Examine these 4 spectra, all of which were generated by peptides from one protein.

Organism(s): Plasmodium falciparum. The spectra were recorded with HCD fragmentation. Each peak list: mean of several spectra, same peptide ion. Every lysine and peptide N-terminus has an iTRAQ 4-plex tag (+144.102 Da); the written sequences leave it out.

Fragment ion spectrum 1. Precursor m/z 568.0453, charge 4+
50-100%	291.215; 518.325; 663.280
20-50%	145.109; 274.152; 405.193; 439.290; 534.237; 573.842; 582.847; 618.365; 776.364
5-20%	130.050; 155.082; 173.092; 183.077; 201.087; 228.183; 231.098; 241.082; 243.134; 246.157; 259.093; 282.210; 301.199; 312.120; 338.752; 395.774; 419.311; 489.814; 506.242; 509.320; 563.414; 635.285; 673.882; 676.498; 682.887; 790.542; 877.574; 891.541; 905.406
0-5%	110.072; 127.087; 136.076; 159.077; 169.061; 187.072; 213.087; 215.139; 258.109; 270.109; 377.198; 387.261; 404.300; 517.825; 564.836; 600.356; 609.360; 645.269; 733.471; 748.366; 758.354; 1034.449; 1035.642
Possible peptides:
* EMEELEEAEGTSNLKK (99%)
Fragment annotation: whole tag (145.109); internal GT (159.077); internal EG-H2O (169.061); internal EA-CO (173.092); internal EA-H2O (183.077); internal EG (187.072); internal EA (201.087); internal EL-CO (215.139); internal EE-CO (231.098); internal EE-H2O (241.082); internal EL (243.134); a1 (246.157); internal AEG (258.109); internal EE (259.093); b1 (274.152); y2++ (282.210); y1 (291.215); y3++ (338.752); a2 (377.198); y4-NH3++ (387.261); y4++ (395.774); b2 (405.193); y5++ (439.290); y6++ (489.814); a3 (506.242); y7-H2O++ (509.320); y7++ (518.325); b3 (534.237); y2 (563.414); y8-H2O++ (573.842); y8++ (582.847); y9-H2O++ (609.360); y9++ (618.365); a4 (635.285); b4-H2O (645.269); b4 (663.280); y10-H2O++ (673.882); y3 (676.498); y10++ (682.887); a5 (748.366); b5-H2O (758.354); b5 (776.364); y4 (790.542); y5 (877.574); b6 (905.406); b7 (1034.449); y7 (1035.642)

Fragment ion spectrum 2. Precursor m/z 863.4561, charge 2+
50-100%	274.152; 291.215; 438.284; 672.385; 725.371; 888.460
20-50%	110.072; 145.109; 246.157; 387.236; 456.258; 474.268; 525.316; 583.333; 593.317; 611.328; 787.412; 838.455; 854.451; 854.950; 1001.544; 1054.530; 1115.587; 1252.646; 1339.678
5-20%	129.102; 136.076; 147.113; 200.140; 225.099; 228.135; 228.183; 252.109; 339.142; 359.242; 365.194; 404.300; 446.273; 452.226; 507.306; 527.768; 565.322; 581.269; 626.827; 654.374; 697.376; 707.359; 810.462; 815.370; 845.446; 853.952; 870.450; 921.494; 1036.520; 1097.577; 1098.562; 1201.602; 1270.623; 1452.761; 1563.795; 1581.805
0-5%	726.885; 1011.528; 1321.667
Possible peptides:
* ELSHNITDFSFK (99%)
Fragment annotation: immonium H (110.072); whole tag (145.109); internal NI-CO (200.140); internal SH (225.099); internal NI (228.135); a1 (246.157); internal HN (252.109); b1 (274.152); y1 (291.215); internal SHN (339.142); a2 (359.242); internal HNI (365.194); b2 (387.236); y2 (438.284); a3 (446.273); internal LSHN (452.226); b3-H2O (456.258); b3 (474.268); y3-H2O (507.306); y3 (525.316); b8++ (527.768); a4 (583.333); b4-H2O (593.317); b4 (611.328); y9++ (626.827); y4-H2O (654.374); y4 (672.385); a5 (697.376); b5-H2O (707.359); b5 (725.371); y11++ (726.885); y5 (787.412); a6 (810.462); b6 (838.455); prec-H2O++ (854.451); prec-NH3++ (854.950); y6-H2O (870.450); y6 (888.460); b7-H2O (921.494); y7 (1001.544); b8-H2O (1036.520); b8 (1054.530); y8-H2O (1097.577); y8-NH3 (1098.562); y8 (1115.587); b9 (1201.602); y9 (1252.646); b10-H2O (1270.623); y10-H2O (1321.667); y10 (1339.678); y11 (1452.761)

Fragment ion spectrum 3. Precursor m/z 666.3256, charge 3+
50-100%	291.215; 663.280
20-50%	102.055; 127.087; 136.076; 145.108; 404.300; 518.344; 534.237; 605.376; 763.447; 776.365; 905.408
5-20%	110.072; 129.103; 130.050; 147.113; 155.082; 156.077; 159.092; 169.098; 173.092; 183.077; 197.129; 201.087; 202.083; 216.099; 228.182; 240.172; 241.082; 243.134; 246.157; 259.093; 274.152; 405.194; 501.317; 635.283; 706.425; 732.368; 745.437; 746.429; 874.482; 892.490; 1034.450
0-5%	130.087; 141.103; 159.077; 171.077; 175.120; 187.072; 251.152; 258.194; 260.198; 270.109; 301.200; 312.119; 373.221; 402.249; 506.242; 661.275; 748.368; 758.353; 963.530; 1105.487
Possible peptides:
* EMEELEEAEGTSNLK (99%)
Fragment annotation: immonium E (102.055); whole tag (145.108); internal GT (159.077); internal EA-CO (173.092); internal EA-H2O (183.077); internal EG (187.072); internal EA (201.087); internal SN (202.083); internal EE-H2O (241.082); internal EL (243.134); a1 (246.157); internal EE (259.093); b1 (274.152); y1 (291.215); y6-H2O++ (373.221); y2 (404.300); b2 (405.194); y3-NH3 (501.317); a3 (506.242); y3 (518.344); b3 (534.237); y4 (605.376); a4 (635.283); b4 (663.280); y5 (706.425); y12++ (732.368); y6-H2O (745.437); y6-H2O isotope (746.429); a5 (748.368); b5-H2O (758.353); y6 (763.447); b5 (776.365); y7-H2O (874.482); y7 (892.490); b6 (905.408); y8 (963.530); b7 (1034.450); b8 (1105.487)

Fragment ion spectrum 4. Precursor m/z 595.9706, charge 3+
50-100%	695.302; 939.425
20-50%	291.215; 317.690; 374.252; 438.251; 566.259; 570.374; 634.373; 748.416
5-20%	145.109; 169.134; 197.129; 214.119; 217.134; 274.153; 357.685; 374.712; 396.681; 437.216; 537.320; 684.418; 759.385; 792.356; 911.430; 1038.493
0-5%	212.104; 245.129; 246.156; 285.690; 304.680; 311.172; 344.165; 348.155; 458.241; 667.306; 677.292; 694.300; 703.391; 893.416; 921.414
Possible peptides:
* EYEEPFVNPVM(ox)K (99%)
Fragment annotation: whole tag (145.109); internal PV-CO (169.134); internal PV (197.129); internal NP (212.104); internal VN (214.119); internal PF-CO (217.134); internal PF (245.129); a1 (246.156); b1 (274.153); y4-CH4SO++ (285.690); y1 (291.215); internal VNP (311.172); y4++ (317.690); internal PVM(ox) (344.165); y2-CH4SO (374.252); y5++ (374.712); b2 (437.216); y2 (438.251); internal PFVN (458.241); y3 (537.320); b3 (566.259); y4-CH4SO (570.374); y4 (634.373); a4 (667.306); b4-H2O (677.292); y5-CH4SO (684.418); b4 (695.302); y5 (748.416); b5 (792.356); a6 (911.430); b6-H2O (921.414); b6 (939.425); b7 (1038.493)

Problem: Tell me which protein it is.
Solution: High molecular weight rhoptry protein 3 (RhopH3, Q8I395).

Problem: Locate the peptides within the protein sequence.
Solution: EYEEPFVNPVMK (111-122), ELSHNITDFSFK (402-413), EMEELEEAEGTSNLK (831-845), EMEELEEAEGTSNLKK (831-846).

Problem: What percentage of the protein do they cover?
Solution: 40/897 residues (4%).